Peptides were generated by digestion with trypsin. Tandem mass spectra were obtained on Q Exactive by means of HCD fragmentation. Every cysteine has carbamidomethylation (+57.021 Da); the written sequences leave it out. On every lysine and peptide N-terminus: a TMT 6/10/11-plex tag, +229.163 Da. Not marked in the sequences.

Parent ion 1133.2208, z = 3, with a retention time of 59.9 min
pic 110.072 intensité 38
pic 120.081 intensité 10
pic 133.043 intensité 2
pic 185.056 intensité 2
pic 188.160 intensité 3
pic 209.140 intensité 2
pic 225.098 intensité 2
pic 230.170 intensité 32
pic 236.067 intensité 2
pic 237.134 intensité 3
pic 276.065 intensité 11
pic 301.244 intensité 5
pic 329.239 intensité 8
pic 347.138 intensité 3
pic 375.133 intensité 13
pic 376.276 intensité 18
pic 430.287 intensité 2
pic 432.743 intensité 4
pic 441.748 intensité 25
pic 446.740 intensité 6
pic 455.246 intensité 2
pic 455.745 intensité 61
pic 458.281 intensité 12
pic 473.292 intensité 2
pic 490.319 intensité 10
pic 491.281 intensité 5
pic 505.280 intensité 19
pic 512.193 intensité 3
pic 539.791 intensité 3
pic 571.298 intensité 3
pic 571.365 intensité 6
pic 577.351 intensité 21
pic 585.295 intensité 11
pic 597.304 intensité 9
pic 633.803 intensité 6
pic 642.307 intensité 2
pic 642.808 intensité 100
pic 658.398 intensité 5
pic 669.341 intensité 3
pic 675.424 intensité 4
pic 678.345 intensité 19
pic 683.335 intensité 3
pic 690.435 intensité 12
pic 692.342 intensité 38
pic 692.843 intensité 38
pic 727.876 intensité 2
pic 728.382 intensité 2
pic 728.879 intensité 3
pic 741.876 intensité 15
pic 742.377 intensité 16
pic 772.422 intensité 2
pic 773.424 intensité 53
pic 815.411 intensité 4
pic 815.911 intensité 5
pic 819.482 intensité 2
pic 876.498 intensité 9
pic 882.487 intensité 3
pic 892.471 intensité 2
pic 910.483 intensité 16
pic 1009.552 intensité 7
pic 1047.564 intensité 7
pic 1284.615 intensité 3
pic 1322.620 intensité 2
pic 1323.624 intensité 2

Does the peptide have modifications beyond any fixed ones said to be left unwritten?
No modifications to list.

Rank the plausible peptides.
VELSDHVCDVVFALFDCDGNGELSNK - 99%

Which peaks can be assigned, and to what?
642.808 b_9 2+; 455.745 b_6 2+; 773.424 b_5; 110.072 imm(H); 692.843 b_10 2+ 13C; 692.342 b_10 2+; 230.170 cleaved tag; 577.351 y_3; 505.280 b_7 2+; 376.276 y_1; 910.483 b_6; 742.377 b_11 2+ 13C; 741.876 b_11 2+; 375.133 internal VCD; 458.281 b_2; 690.435 y_4; 276.065 internal CD; 585.295 b_8 2+; 490.319 y_2; 120.081 imm(F); 876.498 y_6; 329.239 b_1; 1009.552 b_7; 1047.564 y_8; 571.365 b_3; 633.803 b_9-H2O 2+; 446.740 b_6-H2O 2+; 301.244 a_1; 815.911 b_12 2+ 13C; 658.398 b_4; 815.411 b_12 2+; 882.487 a_6; 512.193 internal DHVC; 1284.615 b_9; 683.335 b_10-H2O 2+; 237.134 internal HV; 473.292 y_2-NH3; 819.482 y_5; 133.043 imm(C(cam)); 209.140 internal HV-CO; 892.471 b_6-H2O; 430.287 a_2; 1323.624 y_10 13C; 1322.620 y_10

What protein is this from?
Calcium uptake protein 1, mitochondrial (Micu1, Q8VCX5), residues 408 to 433.

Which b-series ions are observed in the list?
b1, b2, b3, b4, b5, b6, b7, b8, b9, b10, b11 and b12.

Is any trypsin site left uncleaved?
None were missed.

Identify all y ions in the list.
y1, y2, y3, y4, y5, y6, y8 and y10.